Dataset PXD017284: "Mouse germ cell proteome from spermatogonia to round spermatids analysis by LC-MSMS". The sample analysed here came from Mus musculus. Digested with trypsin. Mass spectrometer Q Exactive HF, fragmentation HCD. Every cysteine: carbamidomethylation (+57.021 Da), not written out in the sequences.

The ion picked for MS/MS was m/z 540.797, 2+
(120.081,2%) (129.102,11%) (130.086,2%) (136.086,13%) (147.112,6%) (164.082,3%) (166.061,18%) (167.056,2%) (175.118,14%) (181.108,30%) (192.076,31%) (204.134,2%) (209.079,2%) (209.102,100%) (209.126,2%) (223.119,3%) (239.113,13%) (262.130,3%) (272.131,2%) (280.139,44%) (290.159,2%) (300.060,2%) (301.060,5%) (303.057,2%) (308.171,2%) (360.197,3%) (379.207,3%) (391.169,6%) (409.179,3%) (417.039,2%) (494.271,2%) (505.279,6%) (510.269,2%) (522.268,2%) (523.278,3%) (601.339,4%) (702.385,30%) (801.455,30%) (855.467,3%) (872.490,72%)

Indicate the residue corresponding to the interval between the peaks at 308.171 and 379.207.
The two peaks differ by 71.036; this matches alanine (A), residue mass 71.037.

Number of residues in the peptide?
9 residues in total.

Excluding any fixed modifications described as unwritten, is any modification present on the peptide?
No, nothing to report.

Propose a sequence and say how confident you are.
{"AHVAELERR": 0.99}

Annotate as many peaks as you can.
b2 = 209.102, y7 = 872.490, a2 = 181.108, y5 = 702.385, y1 = 175.118, y8++ = 505.279, y7-NH3 = 855.467, b4 = 379.207, b3-H2O = 290.159, b3 = 308.171

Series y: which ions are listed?
y1, y5, y7 and y8.

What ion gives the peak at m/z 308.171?
The ion observed at m/z 308.171 is b3. It represents the first 3 residues (AHV), charge 1+.

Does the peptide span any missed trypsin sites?
Missed sites: 1, after R8.

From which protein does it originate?
Chondroitin sulfate synthase 2 (Chpf, Q6IQX7), residues 567 to 575.